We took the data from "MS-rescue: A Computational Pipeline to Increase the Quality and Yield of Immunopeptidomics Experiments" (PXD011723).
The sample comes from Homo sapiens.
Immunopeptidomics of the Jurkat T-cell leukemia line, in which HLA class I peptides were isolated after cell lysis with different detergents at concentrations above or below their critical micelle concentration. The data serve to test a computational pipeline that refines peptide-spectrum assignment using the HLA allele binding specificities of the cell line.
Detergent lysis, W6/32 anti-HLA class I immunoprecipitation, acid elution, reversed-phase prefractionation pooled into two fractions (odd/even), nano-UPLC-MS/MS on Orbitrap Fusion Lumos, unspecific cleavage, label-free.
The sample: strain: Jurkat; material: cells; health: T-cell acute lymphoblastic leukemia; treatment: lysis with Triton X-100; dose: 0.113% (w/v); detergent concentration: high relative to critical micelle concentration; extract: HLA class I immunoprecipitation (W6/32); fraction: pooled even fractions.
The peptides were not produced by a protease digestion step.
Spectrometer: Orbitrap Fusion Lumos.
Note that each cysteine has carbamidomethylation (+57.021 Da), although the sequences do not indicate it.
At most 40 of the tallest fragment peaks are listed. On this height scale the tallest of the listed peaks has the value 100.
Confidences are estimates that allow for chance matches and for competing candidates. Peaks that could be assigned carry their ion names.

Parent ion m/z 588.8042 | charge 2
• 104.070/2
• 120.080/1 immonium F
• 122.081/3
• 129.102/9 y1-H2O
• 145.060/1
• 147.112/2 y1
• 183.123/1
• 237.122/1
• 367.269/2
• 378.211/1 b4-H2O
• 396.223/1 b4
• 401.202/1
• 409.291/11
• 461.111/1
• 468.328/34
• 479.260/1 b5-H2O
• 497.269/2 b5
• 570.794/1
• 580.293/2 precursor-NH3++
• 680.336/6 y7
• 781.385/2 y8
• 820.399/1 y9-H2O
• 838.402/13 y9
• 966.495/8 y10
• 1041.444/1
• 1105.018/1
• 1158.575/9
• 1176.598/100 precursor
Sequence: (pyro)-QVKGTGANGSFK [high]
Mods: cyclisation to pyroglutamate on the N-terminus
Monoisotopic mass: 1175.5935 Da
Bonds covered: 5 of 11
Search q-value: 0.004
From protein: Histone H1.10 (H1-10, Q92522)
Location: 104-115
Precursor neutral mass: 1175.594 Da
Stretches of unproven order: Q1-V2, G6-F11